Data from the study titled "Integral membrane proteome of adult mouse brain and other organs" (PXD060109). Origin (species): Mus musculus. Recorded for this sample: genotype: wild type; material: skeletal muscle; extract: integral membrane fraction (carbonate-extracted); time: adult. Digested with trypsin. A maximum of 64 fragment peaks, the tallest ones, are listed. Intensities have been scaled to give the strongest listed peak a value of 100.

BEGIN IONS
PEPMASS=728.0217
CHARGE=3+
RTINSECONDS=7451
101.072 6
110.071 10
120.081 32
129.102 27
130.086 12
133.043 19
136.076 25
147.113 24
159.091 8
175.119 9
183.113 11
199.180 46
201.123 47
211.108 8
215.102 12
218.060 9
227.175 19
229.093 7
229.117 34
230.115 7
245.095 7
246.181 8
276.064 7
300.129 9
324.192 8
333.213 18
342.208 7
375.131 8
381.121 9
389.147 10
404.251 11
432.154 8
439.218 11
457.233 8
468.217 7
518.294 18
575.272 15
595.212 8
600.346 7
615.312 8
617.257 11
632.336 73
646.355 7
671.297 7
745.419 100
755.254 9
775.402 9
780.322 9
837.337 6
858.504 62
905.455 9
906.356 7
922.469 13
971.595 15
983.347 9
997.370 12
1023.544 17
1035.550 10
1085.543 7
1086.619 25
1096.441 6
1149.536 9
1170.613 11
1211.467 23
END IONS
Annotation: {"y1": 147.113, "y2": 246.181, "y3": 333.213, "y4": 404.251, "y5": 518.294, "y6": 632.336, "y7": 745.419, "y8": 858.504, "y9": 971.595, "y10": 1086.619, "b2": 229.117, "b4": 457.233, "b5": 617.257, "b6": 780.322, "b7": 837.337, "b8": 997.370, "b9": 1096.441, "b10": 1211.467, "y1-H2O": 129.102, "y1-NH3": 130.086, "y6-NH3": 615.312, "b2-H2O": 211.108, "b3-H2O": 324.192, "b4-H2O": 439.218, "a2": 201.123, "internal IL-CO": 199.180, "internal VD": 215.102, "internal GC[+57.0215]": 218.060, "internal IL": 227.175, "internal NN": 229.093, "internal DC[+57.0215]": 276.064, "internal NNA": 300.129, "internal C[+57.0215]VD": 375.131, "internal C[+57.0215]YG": 381.121, "internal LDC[+57.0215]": 389.147, "internal GC[+57.0215]VD": 432.154, "immonium C(cam)": 133.043, "immonium Y": 136.076}
Top hit: EVLDC[+57.0215]YGC[+57.0215]VDILINNASVK
Estimated probability: 99%
Modifications: carbamidomethylation on C5 and carbamidomethylation on C8
Share of listed intensity explained: 75%
Backbone bonds with an ion: 16 of 18
Taxon: Mus musculus
Measured neutral mass: 2181.043 Da
Residues the ladder does not order: E1-V2, L3-D4
Further peaks fit a co-eluting peptide: KIEFEQFLPM[+15.9949]MQAISNNK, charge 3, m/z 728.70; its peaks: y6 646.355, b6 775.402, y8 905.455, b7 922.469, b8 1035.550, y10 1149.536